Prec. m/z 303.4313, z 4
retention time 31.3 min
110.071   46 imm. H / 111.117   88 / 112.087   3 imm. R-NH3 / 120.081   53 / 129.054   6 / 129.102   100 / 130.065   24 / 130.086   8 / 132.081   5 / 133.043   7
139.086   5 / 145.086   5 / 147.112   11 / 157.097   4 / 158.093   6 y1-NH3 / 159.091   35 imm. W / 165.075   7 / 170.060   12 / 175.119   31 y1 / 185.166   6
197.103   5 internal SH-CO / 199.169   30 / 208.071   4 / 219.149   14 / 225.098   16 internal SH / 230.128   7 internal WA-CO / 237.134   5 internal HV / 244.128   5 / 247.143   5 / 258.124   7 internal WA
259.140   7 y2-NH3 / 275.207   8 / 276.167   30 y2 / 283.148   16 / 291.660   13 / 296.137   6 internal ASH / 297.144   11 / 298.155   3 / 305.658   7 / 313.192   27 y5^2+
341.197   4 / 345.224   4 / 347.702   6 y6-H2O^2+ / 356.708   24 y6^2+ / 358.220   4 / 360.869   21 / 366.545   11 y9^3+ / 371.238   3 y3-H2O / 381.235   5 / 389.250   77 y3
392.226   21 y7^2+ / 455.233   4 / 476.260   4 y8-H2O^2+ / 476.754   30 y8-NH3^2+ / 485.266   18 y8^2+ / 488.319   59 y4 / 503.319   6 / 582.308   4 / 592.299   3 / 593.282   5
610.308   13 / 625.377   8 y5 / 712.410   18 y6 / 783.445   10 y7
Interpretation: IKWASHVLTR, probability 0.99
Modifications: none
Molecular formula: C56H91N17O13
Mass error: -1.8 ppm
Cleavages seen: 9 of 9
From protein: Cilia- and flagella-associated protein 45 (CFAP45, Q9UL16)
Location: 112-121
Protein's organism: Homo sapiens
Precursor neutral mass: 1209.696 Da

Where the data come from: Sample origin: Homo sapiens. The sample: material: ejaculated spermatozoa. Proteins were cut into peptides with trypsin. Fragment ions were generated by HCD.